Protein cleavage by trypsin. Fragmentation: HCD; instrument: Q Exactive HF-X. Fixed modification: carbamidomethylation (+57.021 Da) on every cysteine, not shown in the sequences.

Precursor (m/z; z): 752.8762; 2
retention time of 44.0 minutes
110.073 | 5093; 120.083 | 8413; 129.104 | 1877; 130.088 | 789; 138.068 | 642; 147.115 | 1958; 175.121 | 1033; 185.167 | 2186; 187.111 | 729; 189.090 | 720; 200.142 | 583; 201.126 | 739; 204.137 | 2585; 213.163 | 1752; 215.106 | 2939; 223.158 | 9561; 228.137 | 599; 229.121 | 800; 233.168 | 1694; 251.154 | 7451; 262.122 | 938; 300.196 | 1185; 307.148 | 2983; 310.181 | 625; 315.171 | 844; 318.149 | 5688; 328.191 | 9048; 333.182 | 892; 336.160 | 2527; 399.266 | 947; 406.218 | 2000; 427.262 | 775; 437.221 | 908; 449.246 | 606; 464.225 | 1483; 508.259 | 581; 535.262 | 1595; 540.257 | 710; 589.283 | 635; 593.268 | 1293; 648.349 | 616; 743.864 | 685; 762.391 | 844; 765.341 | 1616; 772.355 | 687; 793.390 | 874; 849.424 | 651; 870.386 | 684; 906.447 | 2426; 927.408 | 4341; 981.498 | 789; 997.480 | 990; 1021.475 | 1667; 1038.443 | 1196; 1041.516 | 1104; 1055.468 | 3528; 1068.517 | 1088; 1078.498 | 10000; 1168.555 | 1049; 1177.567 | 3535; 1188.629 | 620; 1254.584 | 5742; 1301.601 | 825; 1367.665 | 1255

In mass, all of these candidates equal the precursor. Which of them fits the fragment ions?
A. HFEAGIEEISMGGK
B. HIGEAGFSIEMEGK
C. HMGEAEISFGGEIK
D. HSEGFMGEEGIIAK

(B)
Totals of matched b and y ions: 4 for A, 15 for B, 2 for C and 2 for D.

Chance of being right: 0.90
Peak assignments: 223.158 -> a2, 120.083 -> immonium F, 251.154 -> b2, 1254.584 -> y12, 110.073 -> immonium H, 204.137 -> y2, 147.115 -> y1, 129.104 -> y1-H2O, 464.225 -> y4, 593.268 -> y5, 1367.665 -> y13, 1041.516 -> b10, 1068.517 -> y10, 997.480 -> y9, 437.221 -> b4, 333.182 -> y3, 793.390 -> y7, 315.171 -> y3-H2O, 1301.601 -> b12, 130.088 -> y1-NH3, 201.126 -> internal SI, 187.111 -> y2-NH3, 743.864 -> p-H2O^2+, 508.259 -> b5